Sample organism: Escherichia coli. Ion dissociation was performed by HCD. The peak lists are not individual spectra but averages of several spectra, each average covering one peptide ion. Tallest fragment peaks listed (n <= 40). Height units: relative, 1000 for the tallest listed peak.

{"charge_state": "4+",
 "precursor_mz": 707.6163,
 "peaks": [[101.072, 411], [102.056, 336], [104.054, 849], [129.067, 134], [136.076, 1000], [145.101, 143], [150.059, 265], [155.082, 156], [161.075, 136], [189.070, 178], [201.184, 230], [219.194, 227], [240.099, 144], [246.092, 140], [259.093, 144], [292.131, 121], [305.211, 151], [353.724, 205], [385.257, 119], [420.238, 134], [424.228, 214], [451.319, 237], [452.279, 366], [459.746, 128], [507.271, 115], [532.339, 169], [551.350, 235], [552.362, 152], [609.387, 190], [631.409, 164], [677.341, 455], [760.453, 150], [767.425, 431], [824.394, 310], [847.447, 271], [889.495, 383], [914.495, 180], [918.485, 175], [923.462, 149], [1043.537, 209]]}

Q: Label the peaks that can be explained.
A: 451.319 is y1 +K(itraq8), 552.362 is y2 +T, 609.387 is y3 +G, 353.724 is y4++ +P, 452.279 is b1 +(itraq8)-F, 551.350 is b2 +V, 767.425 is b4 +TD, 914.495 is b5 +F, 1043.537 is b6 +E, 155.082 is internal-PG, 161.075 is internal-GM-CO, 189.070 is internal-GM, 292.131 is internal-YQ, 101.072 is imm. Q, 102.056 is imm. E, 104.054 is imm. M, 136.076 is imm. Y, 305.211 is intact tag

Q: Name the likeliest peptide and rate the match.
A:
#1 (itraq8)-FVTDFEQQTGMEIYQPGTK(itraq8) (confidence 0.99)

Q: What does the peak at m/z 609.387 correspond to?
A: m/z 609.387 is due to y3, that is, the last 3 residues (GTK), charge 1+.

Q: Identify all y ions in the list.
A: y1, y2, y3 and y4.